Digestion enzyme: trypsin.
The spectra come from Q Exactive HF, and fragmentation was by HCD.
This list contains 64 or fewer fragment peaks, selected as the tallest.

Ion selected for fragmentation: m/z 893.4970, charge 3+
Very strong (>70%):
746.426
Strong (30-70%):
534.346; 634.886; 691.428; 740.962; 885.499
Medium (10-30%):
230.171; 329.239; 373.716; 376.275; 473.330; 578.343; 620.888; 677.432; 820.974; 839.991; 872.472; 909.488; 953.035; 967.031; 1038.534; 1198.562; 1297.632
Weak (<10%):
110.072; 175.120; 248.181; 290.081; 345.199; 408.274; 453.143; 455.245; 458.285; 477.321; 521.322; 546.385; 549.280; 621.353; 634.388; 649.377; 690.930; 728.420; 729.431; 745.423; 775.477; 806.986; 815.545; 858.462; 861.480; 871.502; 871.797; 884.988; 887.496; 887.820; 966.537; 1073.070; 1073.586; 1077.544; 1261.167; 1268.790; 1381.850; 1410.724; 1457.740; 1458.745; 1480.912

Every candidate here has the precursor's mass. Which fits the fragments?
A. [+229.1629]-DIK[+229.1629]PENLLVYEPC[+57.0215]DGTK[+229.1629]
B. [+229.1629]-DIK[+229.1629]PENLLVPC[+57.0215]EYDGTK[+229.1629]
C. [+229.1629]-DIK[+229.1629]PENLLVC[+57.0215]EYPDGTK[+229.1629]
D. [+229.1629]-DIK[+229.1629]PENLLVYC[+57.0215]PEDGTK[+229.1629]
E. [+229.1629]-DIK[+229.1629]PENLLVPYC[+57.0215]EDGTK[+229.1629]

Option: C; peptide: [+229.1629]-DIK[+229.1629]PENLLVC[+57.0215]EYPDGTK[+229.1629]. The number of matched b and y ions is 19 for A, 19 for B, 27 for C, 19 for D and 19 for E.

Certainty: 0.99
Fragment annotation: 376.275 y1, 477.321 y2, 534.346 y3, 649.377 y4, 746.426 y5, 373.716 y5^2, 909.488 y6, 455.245 y6^2, 1038.534 y7, 1198.562 y8, 1297.632 y9, 1410.724 y10, 345.199 b1, 458.285 b2, 815.545 b3, 408.274 b3^2, 521.322 b5^2, 578.343 b6^2, 634.886 b7^2, 1381.850 b8, 691.428 b8^2, 1480.912 b9, 740.962 b9^2, 820.974 b10^2, 885.499 b11^2, 967.031 b12^2, 1073.070 b14^2, 728.420 y5-H2O, 887.496 precursor-H2O^3, 887.820 precursor-NH3^3, 290.081 internal C[+57.0215]E, 453.143 internal C[+57.0215]EY, 230.171 intact tag